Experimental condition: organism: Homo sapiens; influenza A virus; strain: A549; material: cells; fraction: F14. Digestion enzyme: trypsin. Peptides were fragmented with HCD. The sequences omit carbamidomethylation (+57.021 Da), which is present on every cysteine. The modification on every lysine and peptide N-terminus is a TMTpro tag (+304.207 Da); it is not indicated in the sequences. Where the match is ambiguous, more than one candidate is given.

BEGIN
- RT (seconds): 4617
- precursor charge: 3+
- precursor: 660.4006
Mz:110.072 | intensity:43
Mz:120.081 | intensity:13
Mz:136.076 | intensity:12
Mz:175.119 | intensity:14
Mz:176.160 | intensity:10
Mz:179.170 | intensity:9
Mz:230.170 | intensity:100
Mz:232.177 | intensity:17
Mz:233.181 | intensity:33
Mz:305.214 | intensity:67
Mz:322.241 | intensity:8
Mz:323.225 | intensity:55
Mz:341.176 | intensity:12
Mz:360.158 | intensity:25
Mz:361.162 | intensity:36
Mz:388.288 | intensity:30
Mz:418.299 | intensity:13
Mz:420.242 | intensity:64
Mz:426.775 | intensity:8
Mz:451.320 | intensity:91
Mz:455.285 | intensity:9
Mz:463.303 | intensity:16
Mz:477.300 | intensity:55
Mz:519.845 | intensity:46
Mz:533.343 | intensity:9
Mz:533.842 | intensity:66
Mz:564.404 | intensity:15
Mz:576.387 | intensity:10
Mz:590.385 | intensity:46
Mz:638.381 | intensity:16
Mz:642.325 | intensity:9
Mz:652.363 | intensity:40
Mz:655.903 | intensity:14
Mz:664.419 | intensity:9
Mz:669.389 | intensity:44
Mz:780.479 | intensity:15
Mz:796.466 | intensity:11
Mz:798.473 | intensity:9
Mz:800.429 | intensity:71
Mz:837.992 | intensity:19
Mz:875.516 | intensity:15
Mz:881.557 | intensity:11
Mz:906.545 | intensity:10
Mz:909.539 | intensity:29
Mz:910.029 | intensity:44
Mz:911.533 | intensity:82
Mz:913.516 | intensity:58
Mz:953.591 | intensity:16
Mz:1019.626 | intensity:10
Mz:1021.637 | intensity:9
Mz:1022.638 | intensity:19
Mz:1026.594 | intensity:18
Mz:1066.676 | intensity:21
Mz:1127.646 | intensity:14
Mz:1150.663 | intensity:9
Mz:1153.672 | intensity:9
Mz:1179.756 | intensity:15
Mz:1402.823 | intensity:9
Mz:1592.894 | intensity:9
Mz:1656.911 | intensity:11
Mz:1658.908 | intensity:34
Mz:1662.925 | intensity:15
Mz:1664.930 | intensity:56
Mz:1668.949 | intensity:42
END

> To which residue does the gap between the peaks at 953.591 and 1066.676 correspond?
Spacing 113.085 -> leucine or isoleucine (L/I), residue mass 113.084.

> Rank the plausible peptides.
DKTIIMW(diox)K
ID confidence: good

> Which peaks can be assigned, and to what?
y1 at 451.32; y2 at 669.39; y3 at 800.43; y4 at 913.52; y5 at 1026.59; y6 at 1127.65; y7^2 at 780.48; b1 at 420.24; b2^2 at 426.78; b3 at 953.59; b3^2 at 477.30; b4 at 1066.68; b4^2 at 533.84; b5 at 1179.76; b5^2 at 590.39; b6^2 at 655.90; y2-17 at 652.36; cleaved tag at 305.21

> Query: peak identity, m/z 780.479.
At m/z 780.479 the ion is y7^2, which denotes the last 7 residues (KTIIMWK), charge 2+.